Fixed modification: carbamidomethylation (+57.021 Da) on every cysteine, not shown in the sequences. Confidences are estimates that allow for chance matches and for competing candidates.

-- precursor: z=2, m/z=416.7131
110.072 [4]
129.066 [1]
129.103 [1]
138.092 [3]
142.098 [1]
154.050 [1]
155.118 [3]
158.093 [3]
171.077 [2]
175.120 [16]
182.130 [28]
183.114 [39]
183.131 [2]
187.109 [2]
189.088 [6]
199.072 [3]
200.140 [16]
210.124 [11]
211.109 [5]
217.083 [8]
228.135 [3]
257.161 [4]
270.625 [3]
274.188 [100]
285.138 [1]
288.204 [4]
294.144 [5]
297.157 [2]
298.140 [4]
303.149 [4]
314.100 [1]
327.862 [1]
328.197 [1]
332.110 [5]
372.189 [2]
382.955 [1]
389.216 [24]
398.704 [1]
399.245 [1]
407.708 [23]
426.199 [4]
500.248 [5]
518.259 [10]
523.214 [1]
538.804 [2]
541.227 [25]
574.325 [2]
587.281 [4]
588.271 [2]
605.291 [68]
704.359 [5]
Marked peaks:
175.120: y1 +R
274.188: y2 +V
389.216: y3 +D
518.259: y4 +E
605.291: y5 +S
303.149: y5(2+)
704.359: y6 +V
228.135: b2 +QV
158.093: y1-17
257.161: y2-17
372.189: y3-17
500.248: y4-18
587.281: y5-18
294.144: y5-18(2+)
210.124: b2-18
211.109: b2-17
297.157: b3-18
298.140: b3-17
426.199: b4-18
541.227: b5-18
200.140: a2
407.708: prec-18(2+)
187.109: int(VS)
189.088: int(SE-28)
199.072: int(SE-18)
217.083: int(SE)
314.100: int(SED-18)
332.110: int(SED)
Rank 1: QVSEDVR (near certain)
Formula: C33H57N11O14
Cleavages seen: 6 of 6
Species: Homo sapiens
Order not shown by the fragments: none

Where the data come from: The sample was prepared from Homo sapiens. The digest was prepared with trypsin. Dissociation method: HCD.